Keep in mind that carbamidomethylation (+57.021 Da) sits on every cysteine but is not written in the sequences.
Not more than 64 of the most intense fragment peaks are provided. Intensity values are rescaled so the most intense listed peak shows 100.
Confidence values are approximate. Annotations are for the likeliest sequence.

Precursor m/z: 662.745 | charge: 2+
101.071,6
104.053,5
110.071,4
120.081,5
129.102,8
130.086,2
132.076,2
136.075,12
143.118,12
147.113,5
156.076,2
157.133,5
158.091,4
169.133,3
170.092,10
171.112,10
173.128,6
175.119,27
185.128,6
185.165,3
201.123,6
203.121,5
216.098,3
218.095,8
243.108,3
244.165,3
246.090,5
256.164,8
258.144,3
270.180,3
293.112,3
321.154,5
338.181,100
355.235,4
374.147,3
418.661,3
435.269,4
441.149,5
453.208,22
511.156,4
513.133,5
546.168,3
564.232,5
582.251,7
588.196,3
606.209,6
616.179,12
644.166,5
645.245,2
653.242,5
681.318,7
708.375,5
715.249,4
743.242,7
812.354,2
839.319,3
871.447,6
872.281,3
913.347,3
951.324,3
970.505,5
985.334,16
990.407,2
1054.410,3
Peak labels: 175.119 is y1 +R, 338.181 is y2 +Y, 453.208 is y3 +D, 582.251 is y4 +E, 681.318 is y5 +V, 812.354 is y6 +M, 246.090 is b2 +NM, 374.147 is b3 +Q, 513.133 is b4 +D(+23.96), 743.242 is b6 +MV, 872.281 is b7 +E, 158.091 is y1-NH3, 321.154 is y2-NH3, 218.095 is a2, 715.249 is a6, 101.071 is imm(Q), 104.053 is imm(M), 136.075 is imm(Y)
Best candidate: NMQDMVEDYR and an aluminium ion in place of three protons (+23.958 Da), position not fixed by the fragments
Assignment confidence: very likely
From protein: Keratin, type II cytoskeletal 1 (KRT1, P04264); Location: 258-267; Organism: Homo sapiens

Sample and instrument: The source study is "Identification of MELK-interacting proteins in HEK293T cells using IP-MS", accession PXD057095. The sample is from Homo sapiens. Experimental condition: strain: HEK293T; material: cell lysate; extract: anti-FLAG immunoprecipitate, 3×FLAG peptide eluate; time: 48 h after transfection. The sample was digested using trypsin. Spectra were recorded on Q Exactive HF using HCD fragmentation.